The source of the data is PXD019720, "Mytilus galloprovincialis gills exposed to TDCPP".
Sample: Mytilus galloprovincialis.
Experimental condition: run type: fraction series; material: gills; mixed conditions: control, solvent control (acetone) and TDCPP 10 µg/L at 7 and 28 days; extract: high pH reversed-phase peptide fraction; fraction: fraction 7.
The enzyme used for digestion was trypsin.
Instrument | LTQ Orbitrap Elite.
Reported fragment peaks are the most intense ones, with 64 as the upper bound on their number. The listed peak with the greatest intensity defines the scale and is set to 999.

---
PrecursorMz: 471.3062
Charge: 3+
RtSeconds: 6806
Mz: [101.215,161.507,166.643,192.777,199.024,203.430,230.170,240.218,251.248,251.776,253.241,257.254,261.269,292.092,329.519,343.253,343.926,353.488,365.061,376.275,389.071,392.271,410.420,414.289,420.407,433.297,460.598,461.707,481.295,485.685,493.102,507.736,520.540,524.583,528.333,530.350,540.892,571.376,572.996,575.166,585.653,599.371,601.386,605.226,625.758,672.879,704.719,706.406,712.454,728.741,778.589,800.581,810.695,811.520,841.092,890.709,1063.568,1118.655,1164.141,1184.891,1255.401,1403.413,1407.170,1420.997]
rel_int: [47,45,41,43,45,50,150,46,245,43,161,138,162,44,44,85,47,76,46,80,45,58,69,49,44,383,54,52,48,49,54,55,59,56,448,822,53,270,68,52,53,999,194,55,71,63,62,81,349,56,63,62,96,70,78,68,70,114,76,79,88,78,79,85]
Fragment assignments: y1 +K(tmt) (376.275), y2 +G (433.297), y3 +P (530.350), y4 +A (601.386), b1 +(tmt)-I (343.253), b2 +A (414.289), b3 +N (528.333), b4 +A (599.371), b5 +I (712.454), b6 +V (811.520), a4 (571.376), whole tag (230.170)
Leading candidate: (tmt)-IANAIVAPGK(tmt)
Confidence in the match: 0.99
Lower-ranked matches: nothing close
Modifications: a TMT 6/10/11-plex tag on the N-terminus and a TMT 6/10/11-plex tag on K10; Formula: C59[13C]8H116N14[15N]2O16; Calculated monoisotopic mass: 1410.8964 Da; Stretches of unproven order: none